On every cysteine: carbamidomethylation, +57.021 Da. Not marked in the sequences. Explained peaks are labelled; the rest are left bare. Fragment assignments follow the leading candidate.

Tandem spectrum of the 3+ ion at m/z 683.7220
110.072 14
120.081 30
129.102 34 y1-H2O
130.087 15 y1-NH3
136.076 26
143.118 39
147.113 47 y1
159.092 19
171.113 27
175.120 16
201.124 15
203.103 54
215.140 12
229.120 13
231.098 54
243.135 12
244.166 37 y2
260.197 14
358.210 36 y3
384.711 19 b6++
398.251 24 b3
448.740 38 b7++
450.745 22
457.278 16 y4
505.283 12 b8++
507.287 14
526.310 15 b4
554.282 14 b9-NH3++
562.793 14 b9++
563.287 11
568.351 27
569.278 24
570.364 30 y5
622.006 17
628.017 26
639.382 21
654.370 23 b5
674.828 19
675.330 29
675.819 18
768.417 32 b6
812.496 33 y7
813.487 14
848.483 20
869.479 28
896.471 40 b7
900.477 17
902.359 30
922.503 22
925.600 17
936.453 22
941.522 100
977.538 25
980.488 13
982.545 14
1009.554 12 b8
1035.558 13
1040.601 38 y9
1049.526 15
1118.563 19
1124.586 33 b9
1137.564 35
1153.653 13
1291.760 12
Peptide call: RLQQQNQLDLEIIVNPK
Probability correct: 99%
Mods: none
Calculated monoisotopic mass: 2048.1378 Da
Bonds covered: 13 of 16
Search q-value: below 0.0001
Observed mass: 2048.144 Da

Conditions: The specimen is from Scophthalmus maximus. The sample: material: liver lipid droplets; time: 48 hours post-injection; treatment: PBS injection (control). Digestion: trypsin. MS instrument: Q Exactive HF | fragmentation: HCD.